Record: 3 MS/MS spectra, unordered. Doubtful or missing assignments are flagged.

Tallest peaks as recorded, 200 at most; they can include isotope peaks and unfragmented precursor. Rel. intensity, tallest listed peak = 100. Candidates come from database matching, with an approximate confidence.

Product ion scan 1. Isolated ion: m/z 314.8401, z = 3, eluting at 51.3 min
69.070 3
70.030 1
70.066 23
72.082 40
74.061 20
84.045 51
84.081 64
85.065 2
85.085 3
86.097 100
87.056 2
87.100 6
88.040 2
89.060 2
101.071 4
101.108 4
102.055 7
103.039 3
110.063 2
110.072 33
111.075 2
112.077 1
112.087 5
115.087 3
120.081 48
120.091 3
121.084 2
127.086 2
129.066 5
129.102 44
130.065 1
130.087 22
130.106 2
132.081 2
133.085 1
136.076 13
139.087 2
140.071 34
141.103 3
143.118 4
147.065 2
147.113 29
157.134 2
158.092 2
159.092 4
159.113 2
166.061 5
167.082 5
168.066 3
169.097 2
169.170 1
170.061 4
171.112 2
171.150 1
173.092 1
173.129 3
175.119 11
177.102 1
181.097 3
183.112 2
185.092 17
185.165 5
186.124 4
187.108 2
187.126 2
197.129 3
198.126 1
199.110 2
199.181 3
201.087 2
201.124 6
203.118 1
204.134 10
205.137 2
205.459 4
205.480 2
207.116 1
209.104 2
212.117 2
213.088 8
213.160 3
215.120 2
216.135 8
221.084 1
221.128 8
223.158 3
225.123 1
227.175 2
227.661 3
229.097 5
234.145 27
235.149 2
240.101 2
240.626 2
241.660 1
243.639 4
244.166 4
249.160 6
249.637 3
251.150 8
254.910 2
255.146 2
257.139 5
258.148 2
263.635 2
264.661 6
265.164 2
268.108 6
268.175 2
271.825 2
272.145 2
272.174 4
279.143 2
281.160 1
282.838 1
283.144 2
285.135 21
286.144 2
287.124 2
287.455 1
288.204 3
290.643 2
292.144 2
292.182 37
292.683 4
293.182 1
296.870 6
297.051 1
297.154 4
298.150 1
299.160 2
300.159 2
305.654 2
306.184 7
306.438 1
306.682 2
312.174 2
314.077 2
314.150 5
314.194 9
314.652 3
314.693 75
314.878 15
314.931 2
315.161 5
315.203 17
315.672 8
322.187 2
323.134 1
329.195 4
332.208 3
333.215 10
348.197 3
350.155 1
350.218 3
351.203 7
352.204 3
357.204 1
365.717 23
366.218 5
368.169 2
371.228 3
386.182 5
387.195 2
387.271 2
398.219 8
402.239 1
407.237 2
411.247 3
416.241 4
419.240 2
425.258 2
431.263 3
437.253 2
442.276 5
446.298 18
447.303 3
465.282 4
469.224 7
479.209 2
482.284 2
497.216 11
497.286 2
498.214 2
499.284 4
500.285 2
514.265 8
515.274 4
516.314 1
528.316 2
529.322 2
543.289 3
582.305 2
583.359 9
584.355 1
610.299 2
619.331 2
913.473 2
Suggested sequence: (pyro)-ETFHLVSK 80%
Assigned peaks:
| m/z | ion |
|---|---|
| 147.113 | y1+ |
| 74.061 | y1++ |
| 234.145 | y2+ |
| 333.215 | y3+ |
| 446.298 | y4+ |
| 583.359 | y5+ |
| 292.182 | y5++ |
| 365.717 | y6++ |
| 416.241 | y7++ |
| 213.088 | b2+ |
| 497.216 | b4+ |
| 610.299 | b5+ |
| 305.654 | b5++ |
| 129.102 | y1-H2O+ |
| 130.087 | y1-NH3+ |
| 216.135 | y2-H2O+ |
| 315.203 | y3-H2O+ |
| 357.204 | y6-NH3++ |
| 407.237 | y7-H2O++ |
| 479.209 | b4-H2O+ |
| 84.045 | a1+ |
| 185.092 | a2+ |
| 469.224 | a4+ |
| 582.305 | a5+ |
| 159.113 | int VS-CO |
| 169.097 | int VS-H2O |
| 185.165 | int LV-CO |
| 187.108 | int VS |
| 213.160 | int LV |
| 251.150 | int HL |
| 257.139 | int FH-CO |
| 285.135 | int FH |
| 350.218 | int HLV |
| 386.182 | int TFH |
| 398.219 | int FHL |
| 437.253 | int HLVS |
| 497.286 | int FHLV |
| 72.082 | imm(V) |
| 84.081 | imm(K-NH3) |
| 86.097 | imm(L/I) |
| 101.108 | imm(K) |
| 102.055 | imm(E) |
| 110.072 | imm(H) |
| 120.081 | imm(F) |
| 85.085 | imm(K-NH3) iso1 |
| 87.100 | imm(L/I) iso1 |
| 111.075 | imm(H) iso1 |
| 121.084 | imm(F) iso1 |
| 130.106 | y1-H2O+ iso1 |
| 235.149 | y2+ iso1 |
| 292.683 | y5++ iso1 |
| 293.182 | y5++ iso2 |
| 366.218 | y6++ iso1 |
| 447.303 | y4+ iso1 |
| 498.214 | b4+ iso1 |

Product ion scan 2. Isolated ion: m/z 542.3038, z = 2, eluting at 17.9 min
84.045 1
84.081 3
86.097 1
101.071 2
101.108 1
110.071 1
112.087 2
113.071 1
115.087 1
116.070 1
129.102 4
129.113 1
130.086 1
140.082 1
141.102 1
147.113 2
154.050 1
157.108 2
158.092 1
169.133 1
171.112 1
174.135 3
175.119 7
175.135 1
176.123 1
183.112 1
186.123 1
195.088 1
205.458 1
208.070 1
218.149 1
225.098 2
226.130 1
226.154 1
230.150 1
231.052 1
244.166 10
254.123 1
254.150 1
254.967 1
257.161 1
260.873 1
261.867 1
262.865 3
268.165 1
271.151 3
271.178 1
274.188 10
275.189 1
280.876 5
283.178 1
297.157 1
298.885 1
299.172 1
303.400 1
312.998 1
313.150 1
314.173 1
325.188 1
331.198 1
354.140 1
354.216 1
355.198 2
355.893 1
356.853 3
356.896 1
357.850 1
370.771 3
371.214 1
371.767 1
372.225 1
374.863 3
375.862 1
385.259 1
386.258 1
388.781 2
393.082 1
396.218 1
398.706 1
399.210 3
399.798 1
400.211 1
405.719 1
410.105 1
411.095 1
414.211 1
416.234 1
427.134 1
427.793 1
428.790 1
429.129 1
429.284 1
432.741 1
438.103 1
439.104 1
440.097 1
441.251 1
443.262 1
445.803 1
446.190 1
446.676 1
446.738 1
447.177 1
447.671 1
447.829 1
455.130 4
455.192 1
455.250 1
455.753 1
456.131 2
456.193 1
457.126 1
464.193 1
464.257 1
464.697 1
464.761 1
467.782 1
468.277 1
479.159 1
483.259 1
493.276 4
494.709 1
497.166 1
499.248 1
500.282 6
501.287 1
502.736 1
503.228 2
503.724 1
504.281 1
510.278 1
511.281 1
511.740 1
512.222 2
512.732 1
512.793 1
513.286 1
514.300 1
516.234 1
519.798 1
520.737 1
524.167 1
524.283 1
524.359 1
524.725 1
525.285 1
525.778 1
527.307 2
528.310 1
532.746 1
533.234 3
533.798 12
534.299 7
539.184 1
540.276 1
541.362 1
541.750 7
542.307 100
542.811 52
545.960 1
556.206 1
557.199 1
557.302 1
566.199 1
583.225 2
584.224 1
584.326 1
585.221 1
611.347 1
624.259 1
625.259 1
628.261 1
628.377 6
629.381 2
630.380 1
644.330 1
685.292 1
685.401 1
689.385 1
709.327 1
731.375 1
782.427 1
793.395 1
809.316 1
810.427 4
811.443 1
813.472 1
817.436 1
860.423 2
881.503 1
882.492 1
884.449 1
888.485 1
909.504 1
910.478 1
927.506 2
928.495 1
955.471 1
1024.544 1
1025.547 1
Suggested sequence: RNQK(cam)PEVR 70%
Assigned peaks:
| m/z | ion |
|---|---|
| 175.119 | y1+ |
| 274.188 | y2+ |
| 500.282 | y4+ |
| 685.401 | y5+ |
| 927.506 | y7+ |
| 464.257 | y7++ |
| 271.151 | b2+ |
| 399.210 | b3+ |
| 584.326 | b4+ |
| 810.427 | b6+ |
| 405.719 | b6++ |
| 455.250 | b7++ |
| 157.108 | y1-H2O+ |
| 158.092 | y1-NH3+ |
| 257.161 | y2-NH3+ |
| 483.259 | y4-NH3+ |
| 910.478 | y7-NH3+ |
| 254.123 | b2-NH3+ |
| 793.395 | b6-NH3+ |
| 446.738 | b7-NH3++ |
| 129.113 | a1+ |
| 371.214 | a3+ |
| 782.427 | a6+ |
| 533.798 | prec-NH3++ |
| 542.307 | prec++ |
| 540.276 | int QK(cam)PE |
| 84.045 | imm(E-H2O) |
| 101.071 | imm(Q) |
| 112.087 | imm(R-NH3) |
| 176.123 | y1+ iso1 |
| 275.189 | y2+ iso1 |
| 400.211 | b3+ iso1 |
| 455.753 | b7++ iso1 |
| 464.761 | y7++ iso1 |
| 501.287 | y4+ iso1 |
| 534.299 | prec-NH3++ iso1 |
| 542.811 | prec++ iso1 |

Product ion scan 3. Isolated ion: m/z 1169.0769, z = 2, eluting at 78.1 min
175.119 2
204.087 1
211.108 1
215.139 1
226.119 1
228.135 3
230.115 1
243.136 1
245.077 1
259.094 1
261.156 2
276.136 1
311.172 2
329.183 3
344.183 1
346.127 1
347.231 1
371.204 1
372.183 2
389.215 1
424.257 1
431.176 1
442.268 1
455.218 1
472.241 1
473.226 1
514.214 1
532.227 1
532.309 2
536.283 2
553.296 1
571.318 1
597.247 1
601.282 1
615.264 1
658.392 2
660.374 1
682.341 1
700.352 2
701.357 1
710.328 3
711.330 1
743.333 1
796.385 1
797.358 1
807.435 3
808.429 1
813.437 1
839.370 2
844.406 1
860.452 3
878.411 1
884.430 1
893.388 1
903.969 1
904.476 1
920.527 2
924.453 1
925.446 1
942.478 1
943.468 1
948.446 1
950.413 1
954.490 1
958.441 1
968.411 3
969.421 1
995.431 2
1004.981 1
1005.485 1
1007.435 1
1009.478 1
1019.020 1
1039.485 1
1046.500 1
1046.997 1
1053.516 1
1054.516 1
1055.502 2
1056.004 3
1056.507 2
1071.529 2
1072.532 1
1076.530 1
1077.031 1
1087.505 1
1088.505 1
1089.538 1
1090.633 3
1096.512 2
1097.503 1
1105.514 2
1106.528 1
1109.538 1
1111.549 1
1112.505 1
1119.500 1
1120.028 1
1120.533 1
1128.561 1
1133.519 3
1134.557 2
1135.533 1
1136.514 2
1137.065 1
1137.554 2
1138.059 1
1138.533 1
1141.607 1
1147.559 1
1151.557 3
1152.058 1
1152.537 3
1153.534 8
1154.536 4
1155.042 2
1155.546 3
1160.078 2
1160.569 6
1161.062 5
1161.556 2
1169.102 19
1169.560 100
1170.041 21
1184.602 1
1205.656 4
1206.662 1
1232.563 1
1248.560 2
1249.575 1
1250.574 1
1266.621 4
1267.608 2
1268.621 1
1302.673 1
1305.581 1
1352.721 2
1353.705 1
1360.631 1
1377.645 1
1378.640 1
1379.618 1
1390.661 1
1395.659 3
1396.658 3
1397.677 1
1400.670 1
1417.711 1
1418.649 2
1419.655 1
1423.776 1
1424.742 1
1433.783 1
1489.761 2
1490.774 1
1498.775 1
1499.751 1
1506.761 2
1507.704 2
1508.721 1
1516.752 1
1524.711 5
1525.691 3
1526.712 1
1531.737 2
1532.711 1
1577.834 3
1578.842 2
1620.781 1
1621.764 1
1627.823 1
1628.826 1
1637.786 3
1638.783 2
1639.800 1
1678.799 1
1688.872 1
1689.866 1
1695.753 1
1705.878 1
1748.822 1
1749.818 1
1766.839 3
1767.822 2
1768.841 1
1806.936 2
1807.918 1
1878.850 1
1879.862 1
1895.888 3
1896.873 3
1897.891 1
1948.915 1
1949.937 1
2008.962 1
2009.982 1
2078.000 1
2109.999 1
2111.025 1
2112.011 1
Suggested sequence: VQTLEELEELGKEEC(pam)FQNK 90%
Precursor error: +8.0 ppm
Bonds covered: 16 of 18
Protein: U3 small nucleolar RNA-associated protein 14 homolog A (UTP14A, Q9BVJ6)
Protein's organism: Homo sapiens
Order not shown by the fragments: V1-Q2, N18-K19
Assigned peaks:
| m/z | ion |
|---|---|
| 261.156 | y2+ |
| 389.215 | y3+ |
| 536.283 | y4+ |
| 710.328 | y5+ |
| 839.370 | y6+ |
| 968.411 | y7+ |
| 1096.512 | y8+ |
| 1153.534 | y9+ |
| 1266.621 | y10+ |
| 1395.659 | y11+ |
| 1524.711 | y12+ |
| 1637.786 | y13+ |
| 1766.839 | y14+ |
| 1895.888 | y15+ |
| 948.446 | y15++ |
| 2008.962 | y16+ |
| 1004.981 | y16++ |
| 2109.999 | y17+ |
| 1055.502 | y17++ |
| 228.135 | b2+ |
| 329.183 | b3+ |
| 442.268 | b4+ |
| 571.318 | b5+ |
| 700.352 | b6+ |
| 813.437 | b7+ |
| 942.478 | b8+ |
| 1071.529 | b9+ |
| 1184.602 | b10+ |
| 1498.775 | b13+ |
| 1627.823 | b14+ |
| 1948.915 | b16+ |
| 371.204 | y3-H2O+ |
| 372.183 | y3-NH3+ |
| 950.413 | y7-H2O+ |
| 1135.533 | y9-H2O+ |
| 1136.514 | y9-NH3+ |
| 1377.645 | y11-H2O+ |
| 1378.640 | y11-NH3+ |
| 1620.781 | y13-NH3+ |
| 1748.822 | y14-H2O+ |
| 1878.850 | y15-NH3+ |
| 1046.500 | y17-H2O++ |
| 211.108 | b2-NH3+ |
| 311.172 | b3-H2O+ |
| 424.257 | b4-H2O+ |
| 553.296 | b5-H2O+ |
| 682.341 | b6-H2O+ |
| 925.446 | b8-NH3+ |
| 1053.516 | b9-H2O+ |
| 1087.505 | b18-NH3++ |
| 1160.078 | prec-H2O++ |
| 1160.569 | prec-NH3++ |
| 215.139 | int TL |
| 230.115 | int QT |
| 243.136 | int LE |
| 259.094 | int EE |
| 276.136 | int FQ |
| 344.183 | int TLE |
| 472.241 | int QTLE |
| 473.226 | int TLEE |
| 701.357 | b6+ iso1 |
| 711.330 | y5+ iso1 |
| 969.421 | y7+ iso1 |
| 1005.485 | y16++ iso1 |
| 1046.997 | y17-H2O++ iso1 |
| 1054.516 | b9-H2O+ iso1 |
| 1056.004 | y17++ iso1 |
| 1056.507 | y17++ iso2 |
| 1072.532 | b9+ iso1 |
| 1154.536 | y9+ iso1 |
| 1155.546 | y9+ iso2 |
| 1161.062 | prec-NH3++ iso1 |
| 1161.556 | prec-NH3++ iso2 |
| 1396.658 | y11+ iso1 |
| 1628.826 | b14+ iso1 |
| 1638.783 | y13+ iso1 |
| 1749.818 | y14-H2O+ iso1 |
| 1879.862 | y15-NH3+ iso1 |
| 2009.982 | y16+ iso1 |

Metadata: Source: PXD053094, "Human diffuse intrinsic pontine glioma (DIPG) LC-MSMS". The sample analysed here came from Homo sapiens. The sample: material: anti-Flag immunoprecipitate from whole-cell lysate; extract: Flag affinity pull-down, SDS-PAGE gel bands. Enzyme: trypsin. The measurements used Q Exactive HF as the mass spectrometer and HCD for fragmentation.